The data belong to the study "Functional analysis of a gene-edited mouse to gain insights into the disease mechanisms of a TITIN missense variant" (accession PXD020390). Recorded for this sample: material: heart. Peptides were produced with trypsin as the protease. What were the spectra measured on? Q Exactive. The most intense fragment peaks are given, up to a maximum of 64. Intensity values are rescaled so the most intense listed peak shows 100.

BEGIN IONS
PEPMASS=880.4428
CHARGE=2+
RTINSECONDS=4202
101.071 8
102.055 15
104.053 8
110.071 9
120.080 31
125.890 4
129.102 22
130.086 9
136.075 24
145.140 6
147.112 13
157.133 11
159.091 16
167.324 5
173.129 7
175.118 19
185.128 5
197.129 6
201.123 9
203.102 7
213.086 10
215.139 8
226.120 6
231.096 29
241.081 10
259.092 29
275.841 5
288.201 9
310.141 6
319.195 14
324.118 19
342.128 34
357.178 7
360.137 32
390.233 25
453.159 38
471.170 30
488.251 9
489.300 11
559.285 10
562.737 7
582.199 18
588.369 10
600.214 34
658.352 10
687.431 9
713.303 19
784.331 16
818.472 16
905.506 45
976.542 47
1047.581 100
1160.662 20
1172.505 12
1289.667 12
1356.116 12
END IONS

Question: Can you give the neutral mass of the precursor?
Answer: 1758.871 Da, found by subtracting 1.00728 from the m/z and multiplying the difference by 2.

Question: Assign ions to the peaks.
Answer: y1 at 147.112, y3 at 319.195, y4 at 390.233, y5 at 489.300, y6 at 588.369, y7 at 687.431, y8 at 818.472, y9 at 905.506, y10 at 976.542, y11 at 1047.581, y12 at 1160.662, b2 at 241.081, b3 at 342.128, b4 at 471.170, b5 at 600.214, b6 at 713.303, b7 at 784.331, b11 at 1172.505, y1-H2O at 129.102, y1-NH3 at 130.086, y2-NH3 at 201.123, b3-H2O at 324.118, b4-H2O at 453.159, b5-H2O at 582.199, a2 at 213.086, int(IA-CO) at 157.133, int(IA) at 185.128, int(ET-CO) at 203.102, int(ET) at 231.096, int(EE) at 259.092, int(ETE) at 360.137, imm Q at 101.071, imm E at 102.055, imm M at 104.053

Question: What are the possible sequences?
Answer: [Gln->pyro-Glu]-QETEEIAASMVVVATAK, probability 0.99